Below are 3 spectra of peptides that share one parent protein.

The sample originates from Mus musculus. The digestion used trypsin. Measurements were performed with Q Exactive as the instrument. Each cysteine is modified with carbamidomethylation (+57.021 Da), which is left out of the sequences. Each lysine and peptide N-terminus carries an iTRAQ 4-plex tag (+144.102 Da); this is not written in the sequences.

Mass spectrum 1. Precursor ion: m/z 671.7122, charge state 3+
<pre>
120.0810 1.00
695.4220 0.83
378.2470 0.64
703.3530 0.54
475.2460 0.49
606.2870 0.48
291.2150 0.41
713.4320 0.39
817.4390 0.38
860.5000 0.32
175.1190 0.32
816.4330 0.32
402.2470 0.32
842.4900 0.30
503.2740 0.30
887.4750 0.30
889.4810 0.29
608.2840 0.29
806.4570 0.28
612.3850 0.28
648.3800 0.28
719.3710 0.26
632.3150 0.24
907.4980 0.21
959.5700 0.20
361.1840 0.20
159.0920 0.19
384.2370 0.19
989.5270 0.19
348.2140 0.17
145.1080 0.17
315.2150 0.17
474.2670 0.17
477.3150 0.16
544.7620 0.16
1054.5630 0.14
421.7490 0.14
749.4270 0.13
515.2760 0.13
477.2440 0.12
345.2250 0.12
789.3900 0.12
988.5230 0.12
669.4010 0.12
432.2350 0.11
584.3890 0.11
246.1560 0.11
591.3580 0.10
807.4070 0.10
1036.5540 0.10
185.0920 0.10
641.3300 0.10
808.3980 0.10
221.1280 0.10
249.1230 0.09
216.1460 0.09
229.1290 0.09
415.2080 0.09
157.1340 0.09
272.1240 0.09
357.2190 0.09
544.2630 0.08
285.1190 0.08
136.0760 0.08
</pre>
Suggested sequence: SIGPLTFVFTGTGNVSK (prob. 99%)
Fragment ions: F immonium 120.0810, intact tag 145.1080, internal TF-CO 221.1280, internal TF 249.1230, y1 291.2150, b2 345.2250, y2 378.2470, b3-H2O 384.2370, b3 402.2470, y3 477.3150, a5 584.3890, y4 591.3580, b5 612.3850, y5 648.3800, b6-H2O 695.4220, b6 713.4320, y6 749.4270, y7 806.4570, b7-H2O 842.4900, b7 860.5000, y8-H2O 889.4810, y8 907.4980, b8 959.5700, y9-H2O 1036.5540, y9 1054.5630

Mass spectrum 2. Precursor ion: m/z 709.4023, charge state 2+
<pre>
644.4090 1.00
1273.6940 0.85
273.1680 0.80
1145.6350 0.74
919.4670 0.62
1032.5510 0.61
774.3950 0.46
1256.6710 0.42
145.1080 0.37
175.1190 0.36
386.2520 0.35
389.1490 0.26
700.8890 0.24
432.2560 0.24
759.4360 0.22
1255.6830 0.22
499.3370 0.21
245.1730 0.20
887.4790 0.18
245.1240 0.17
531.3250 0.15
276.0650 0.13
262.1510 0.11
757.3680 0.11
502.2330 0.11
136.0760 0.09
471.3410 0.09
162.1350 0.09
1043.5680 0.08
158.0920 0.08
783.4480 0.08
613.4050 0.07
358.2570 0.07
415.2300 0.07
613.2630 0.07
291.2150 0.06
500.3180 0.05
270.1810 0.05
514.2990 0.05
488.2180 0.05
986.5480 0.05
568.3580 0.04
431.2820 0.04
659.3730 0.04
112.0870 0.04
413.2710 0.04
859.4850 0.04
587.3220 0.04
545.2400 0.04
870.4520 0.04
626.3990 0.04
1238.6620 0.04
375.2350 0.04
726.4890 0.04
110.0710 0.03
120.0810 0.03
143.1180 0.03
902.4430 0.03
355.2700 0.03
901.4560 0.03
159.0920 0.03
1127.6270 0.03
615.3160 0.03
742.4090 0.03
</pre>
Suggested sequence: QLLCDLVGISR (prob. 99%)
Fragment ions: R-NH3 immonium 112.0870, intact tag 145.1080, y1-NH3 158.0920, y1 175.1190, y2-NH3 245.1240, a1 245.1730, y2 262.1510, internal LVG 270.1810, b1 273.1680, internal CD 276.0650, a2 358.2570, y3 375.2350, b2 386.2520, internal LCD 389.1490, y4-NH3 415.2300, y4 432.2560, a3 471.3410, internal CDLV 488.2180, b3 499.3370, internal LLCD 502.2330, y5-NH3 514.2990, y5 531.3250, y6-H2O 626.3990, y6 644.4090, b4 659.3730, parent-NH3++ 700.8890, y7-NH3 742.4090, b5-NH3 757.3680, y7 759.4360, b5 774.3950, a6 859.4850, b6-NH3 870.4520, b6 887.4790, y8-H2O 901.4560, y8-NH3 902.4430, y8 919.4670, b7 986.5480, y9 1032.5510, b8 1043.5680, y10-H2O 1127.6270, y10 1145.6350

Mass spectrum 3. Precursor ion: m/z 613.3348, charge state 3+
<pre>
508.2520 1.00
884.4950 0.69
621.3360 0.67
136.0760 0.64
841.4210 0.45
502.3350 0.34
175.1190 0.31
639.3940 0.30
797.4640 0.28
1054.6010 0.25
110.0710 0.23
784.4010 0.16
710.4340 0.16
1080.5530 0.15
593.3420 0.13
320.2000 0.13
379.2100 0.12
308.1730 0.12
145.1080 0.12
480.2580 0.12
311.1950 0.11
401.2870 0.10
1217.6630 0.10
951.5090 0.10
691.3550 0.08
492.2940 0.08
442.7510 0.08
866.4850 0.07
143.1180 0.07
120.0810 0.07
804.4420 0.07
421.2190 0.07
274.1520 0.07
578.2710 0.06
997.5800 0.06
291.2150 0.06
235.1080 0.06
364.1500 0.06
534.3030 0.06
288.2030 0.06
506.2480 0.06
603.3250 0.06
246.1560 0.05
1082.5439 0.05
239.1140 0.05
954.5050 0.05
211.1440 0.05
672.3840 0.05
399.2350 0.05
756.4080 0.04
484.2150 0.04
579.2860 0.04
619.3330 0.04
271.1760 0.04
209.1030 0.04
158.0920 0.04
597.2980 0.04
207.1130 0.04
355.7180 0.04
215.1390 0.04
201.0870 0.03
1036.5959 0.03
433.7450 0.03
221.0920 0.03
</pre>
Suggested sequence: YAEIYGISSAHTLLR (prob. 99%)
Fragment ions: H immonium 110.0710, Y immonium 136.0760, intact tag 145.1080, y1-NH3 158.0920, y1 175.1190, internal AE 201.0870, internal AH 209.1030, internal TL 215.1390, internal YG 221.0920, internal HT 239.1140, y2-NH3 271.1760, y2 288.2030, b1 308.1730, y5-H2O++ 311.1950, y5++ 320.2000, y6++ 355.7180, b2 379.2100, y7++ 399.2350, y3 401.2870, y8-H2O++ 433.7450, y8++ 442.7510, a3 480.2580, y4 502.3350, b3 508.2520, a4 593.3420, b4-H2O 603.3250, b4 621.3360, y5 639.3940, y6 710.4340, a5 756.4080, b5 784.4010, y7 797.4640, b6 841.4210, y8-H2O 866.4850, y8 884.4950, b7 954.5050, y9 997.5800, y10-H2O 1036.5959, y10 1054.6010, y11 1217.6630

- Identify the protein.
  Alpha-aminoadipic semialdehyde synthase, mitochondrial (Aass, Q99K67).

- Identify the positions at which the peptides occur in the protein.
  SIGPLTFVFTGTGNVSK (213-229), YAEIYGISSAHTLLR (708-722), QLLCDLVGISR (762-772).

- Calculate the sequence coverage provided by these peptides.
  Coverage 5% (43/926 residues).